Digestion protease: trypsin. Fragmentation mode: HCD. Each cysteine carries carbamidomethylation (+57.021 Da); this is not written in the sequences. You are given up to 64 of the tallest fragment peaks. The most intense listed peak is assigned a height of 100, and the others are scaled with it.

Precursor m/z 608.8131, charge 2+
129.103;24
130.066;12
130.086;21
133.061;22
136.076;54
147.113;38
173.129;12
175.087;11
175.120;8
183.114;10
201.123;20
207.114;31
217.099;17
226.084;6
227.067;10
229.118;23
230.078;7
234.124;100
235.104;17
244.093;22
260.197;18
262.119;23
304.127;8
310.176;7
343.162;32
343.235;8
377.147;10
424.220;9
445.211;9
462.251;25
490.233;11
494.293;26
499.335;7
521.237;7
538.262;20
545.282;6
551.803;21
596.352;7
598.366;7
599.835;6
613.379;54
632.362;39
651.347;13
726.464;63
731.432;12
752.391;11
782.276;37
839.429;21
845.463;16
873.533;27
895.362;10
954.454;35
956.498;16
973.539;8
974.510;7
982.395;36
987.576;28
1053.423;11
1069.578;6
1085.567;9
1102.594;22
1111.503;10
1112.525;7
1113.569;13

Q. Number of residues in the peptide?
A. 11 residues in total.

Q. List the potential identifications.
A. {"DQQNVGISDLK": "99%"}

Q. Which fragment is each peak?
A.
129.103,y1-H2O
130.086,y1-NH3
147.113,y1
226.084,b2-H2O
227.067,b2-NH3
244.093,b2
260.197,y2
462.251,y4
632.362,y6
731.432,y7
845.463,y8
956.498,y9-NH3
973.539,y9
Another precursor seems to contribute: LDNFINRPVK, charge 2, m/z 608.35; its peaks: b2 229.118, b3 343.162, y3 343.235, b4 490.233, y4 499.335, y5 613.379, y6 726.464, y7 873.533, y8 987.576, b9 1069.578, y9 1102.594